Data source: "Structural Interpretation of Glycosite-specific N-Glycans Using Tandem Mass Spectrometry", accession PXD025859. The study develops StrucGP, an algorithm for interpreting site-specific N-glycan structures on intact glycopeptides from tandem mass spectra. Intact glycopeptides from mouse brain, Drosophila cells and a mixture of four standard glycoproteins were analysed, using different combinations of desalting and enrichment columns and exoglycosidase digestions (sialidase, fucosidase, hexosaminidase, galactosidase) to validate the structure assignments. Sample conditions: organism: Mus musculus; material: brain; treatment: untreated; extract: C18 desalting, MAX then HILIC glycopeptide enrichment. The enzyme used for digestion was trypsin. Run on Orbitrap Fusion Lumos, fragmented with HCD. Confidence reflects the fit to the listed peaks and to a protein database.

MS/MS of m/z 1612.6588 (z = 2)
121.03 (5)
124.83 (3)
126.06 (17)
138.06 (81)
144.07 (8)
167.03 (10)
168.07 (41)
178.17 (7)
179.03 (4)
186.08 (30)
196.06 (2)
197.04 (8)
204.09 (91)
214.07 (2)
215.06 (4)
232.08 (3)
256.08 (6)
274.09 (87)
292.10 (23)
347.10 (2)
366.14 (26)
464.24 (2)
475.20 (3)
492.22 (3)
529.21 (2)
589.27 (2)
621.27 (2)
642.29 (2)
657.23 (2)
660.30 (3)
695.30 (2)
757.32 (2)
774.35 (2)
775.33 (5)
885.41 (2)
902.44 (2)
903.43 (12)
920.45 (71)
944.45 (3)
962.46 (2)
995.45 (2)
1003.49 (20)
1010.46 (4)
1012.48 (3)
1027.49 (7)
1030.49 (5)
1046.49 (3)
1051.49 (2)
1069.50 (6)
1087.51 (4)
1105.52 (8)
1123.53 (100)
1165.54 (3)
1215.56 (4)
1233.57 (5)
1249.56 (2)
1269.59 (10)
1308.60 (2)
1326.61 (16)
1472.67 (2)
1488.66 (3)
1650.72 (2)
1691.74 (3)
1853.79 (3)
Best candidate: LSVEC[+57.0215]AN[+2303.8409]K, probability 90%
Modified residues: carbamidomethylation on C5 and an N-glycan of composition HexNAc6Hex4Fuc1NeuAc1 on N7
Chemical formula: C126H210N18O76S
Monoisotopic mass: 3223.2842 Da
Precursor mass error: +5.9 ppm
Share of listed intensity explained: 76%
Backbone bonds with an ion: 5 of 7
Species: Mus musculus
Precursor neutral mass: 3223.303 Da
Order taken from the database: L1-V3
Peak identities: [(492.22, "y4"), (621.27, "y5"), (589.27, "b5"), (660.30, "b6"), (774.35, "b7"), (475.20, "y4-NH3"), (642.29, "b6-H2O"), (757.32, "b7-NH3"), (138.06, "HexNAc fragment"), (144.07, "HexNAc fragment"), (168.07, "HexNAc-2H2O"), (186.08, "HexNAc-H2O"), (204.09, "HexNAc"), (274.09, "NeuAc-H2O"), (292.10, "NeuAc"), (366.14, "HexHexNAc"), (657.23, "HexHexNAcNeuAc"), (920.45, "Y0"), (1123.53, "Y1"), (1269.59, "Y1+Fuc"), (1326.61, "Y2"), (1472.67, "Y2+Fuc"), (1488.66, "Y3"), (1650.72, "Y4")]